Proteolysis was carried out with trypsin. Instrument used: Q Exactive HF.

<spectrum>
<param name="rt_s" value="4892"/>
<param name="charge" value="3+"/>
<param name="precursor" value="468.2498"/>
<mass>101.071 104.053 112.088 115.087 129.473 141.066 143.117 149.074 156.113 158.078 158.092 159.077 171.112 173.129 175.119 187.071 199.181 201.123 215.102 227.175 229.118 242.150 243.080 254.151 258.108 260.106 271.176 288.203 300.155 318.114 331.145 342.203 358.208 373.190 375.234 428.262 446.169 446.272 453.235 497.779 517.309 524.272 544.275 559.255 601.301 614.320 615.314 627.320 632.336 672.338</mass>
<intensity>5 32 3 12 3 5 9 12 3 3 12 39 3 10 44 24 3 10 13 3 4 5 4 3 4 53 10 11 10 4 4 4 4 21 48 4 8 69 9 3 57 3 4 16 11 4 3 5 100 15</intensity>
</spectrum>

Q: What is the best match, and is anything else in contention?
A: MQILDAVDAASLR (99%)

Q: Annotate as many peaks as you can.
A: 632.34 [y6], 446.27 [y4], 517.31 [y5], 260.11 [b2], 375.23 [y3], 175.12 [y1], 159.08 [int. AS], 104.05 [M immonium], 187.07 [int. DA], 373.19 [b3], 672.34 [b6], 215.10 [int. VD], 158.09 [y1-NH3], 288.20 [y2], 601.30 [b5], 173.13 [int. SL-CO], 300.16 [int. LDA], 271.18 [y2-NH3], 201.12 [int. SL], 143.12 [int. AV-CO], 242.15 [int. QI], 101.07 [Q immonium], 141.07 [int. AS-H2O], 358.21 [y3-NH3], 428.26 [y4-H2O], 258.11 [int. DAA], 614.32 [y6-H2O], 342.20 [int. ILD], 229.12 [int. LD], 243.08 [b2-NH3], 199.18 [int. IL-CO], 615.31 [y6-NH3], 227.18 [int. IL], 171.11 [int. AV], 112.09 [R-NH3 immonium]

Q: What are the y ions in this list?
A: y1, y2, y3, y4, y5 and y6.

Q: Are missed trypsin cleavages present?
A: Missed sites: 0.

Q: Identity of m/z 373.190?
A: m/z 373.190: b3, the first 3 residues (MQI), charge 1+.

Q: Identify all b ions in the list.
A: b2, b3, b5 and b6.